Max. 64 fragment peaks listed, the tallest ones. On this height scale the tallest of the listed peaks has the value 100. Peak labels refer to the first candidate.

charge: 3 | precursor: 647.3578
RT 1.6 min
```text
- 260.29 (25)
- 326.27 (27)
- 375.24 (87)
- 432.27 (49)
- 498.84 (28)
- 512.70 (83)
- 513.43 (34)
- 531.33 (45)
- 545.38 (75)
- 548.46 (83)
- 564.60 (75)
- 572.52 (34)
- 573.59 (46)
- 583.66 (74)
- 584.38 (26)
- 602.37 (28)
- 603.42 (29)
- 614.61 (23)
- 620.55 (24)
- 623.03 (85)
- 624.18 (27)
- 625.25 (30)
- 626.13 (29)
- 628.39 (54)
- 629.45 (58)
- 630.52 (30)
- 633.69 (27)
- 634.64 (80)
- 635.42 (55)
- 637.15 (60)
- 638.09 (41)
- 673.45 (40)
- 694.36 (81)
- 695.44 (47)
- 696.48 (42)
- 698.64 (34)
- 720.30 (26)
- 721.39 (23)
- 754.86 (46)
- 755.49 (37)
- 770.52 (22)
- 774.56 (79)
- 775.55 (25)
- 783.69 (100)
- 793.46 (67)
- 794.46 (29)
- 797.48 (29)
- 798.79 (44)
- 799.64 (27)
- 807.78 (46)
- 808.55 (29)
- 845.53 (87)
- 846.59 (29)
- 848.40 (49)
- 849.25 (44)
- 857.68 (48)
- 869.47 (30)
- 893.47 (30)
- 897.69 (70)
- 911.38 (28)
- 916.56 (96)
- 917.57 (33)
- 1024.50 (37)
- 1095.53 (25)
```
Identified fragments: 260.29 y2 +IK, 375.24 y3 +D, 432.27 y4 +G, 545.38 y5 +I, 673.45 y6 +Q, 774.56 y7 +T, 845.53 y8 +A, 916.56 y9 +A, 572.52 y11(2+) +NI, 623.03 y12(2+) +T, 857.68 y17(2+), 326.27 b3 +[Acetyl]-LAV, 797.48 b8, 512.70 b10(2+) +NI, 1095.53 b11 +A, 548.46 b11(2+), 634.64 b13(2+) +AT, 698.64 b14(2+) +Q, 754.86 b15(2+) +I, 783.69 b16(2+) +G, 897.69 b18(2+) +DI, 770.52 y15-H2O(2+), 893.47 y18(2+) or b9-H2O, 775.55 y7 isotope, 846.59 y8 isotope, 917.57 y9 isotope
Suggested sequence: [Acetyl]-LAVGEALTNIAATQIGDIK (prob. 80%)

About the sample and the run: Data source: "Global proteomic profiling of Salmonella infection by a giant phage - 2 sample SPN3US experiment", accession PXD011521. For digestion, trypsin was used. Instrument: LTQ Orbitrap Velos. Fragment m/z values are accurate only to about 0.5.